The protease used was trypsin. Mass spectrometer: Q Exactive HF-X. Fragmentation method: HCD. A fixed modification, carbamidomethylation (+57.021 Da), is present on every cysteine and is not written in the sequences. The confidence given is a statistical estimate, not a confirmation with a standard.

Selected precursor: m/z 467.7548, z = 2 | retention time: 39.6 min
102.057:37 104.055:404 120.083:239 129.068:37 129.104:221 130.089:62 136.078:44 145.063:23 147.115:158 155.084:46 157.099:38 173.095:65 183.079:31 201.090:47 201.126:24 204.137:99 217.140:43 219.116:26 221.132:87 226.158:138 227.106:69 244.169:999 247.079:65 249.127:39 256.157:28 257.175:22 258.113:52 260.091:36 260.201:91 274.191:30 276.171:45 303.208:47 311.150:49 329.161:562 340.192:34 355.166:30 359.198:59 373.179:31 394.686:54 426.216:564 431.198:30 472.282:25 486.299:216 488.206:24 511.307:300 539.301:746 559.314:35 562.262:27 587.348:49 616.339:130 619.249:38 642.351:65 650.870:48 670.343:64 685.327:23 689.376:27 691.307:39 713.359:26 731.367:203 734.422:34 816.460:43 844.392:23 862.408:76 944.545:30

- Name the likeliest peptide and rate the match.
  EAFTPEIK
Match probability: 98%

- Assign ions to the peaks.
  147.115 y1 | 260.201 y2 | 486.299 y4 | 587.348 y5 | 734.422 y6 | 201.090 b2 | 129.104 y1-H2O | 130.089 y1-NH3 | 359.198 y6-NH3^2 | 183.079 b2-H2O | 431.198 b4-H2O | 102.057 a1 | 173.095 a2 | 120.083 Imm-F
Probably co-isolated: RGDPLMDGSIDPK, charge 3, m/z 467.57; its peaks: 244.169 y2 | 329.161 b3 | 426.216 b4 | 472.282 y4 | 539.301 b5 | 559.314 y5 | 616.339 y6 | 670.343 b6 | 731.367 y7 | 862.408 y8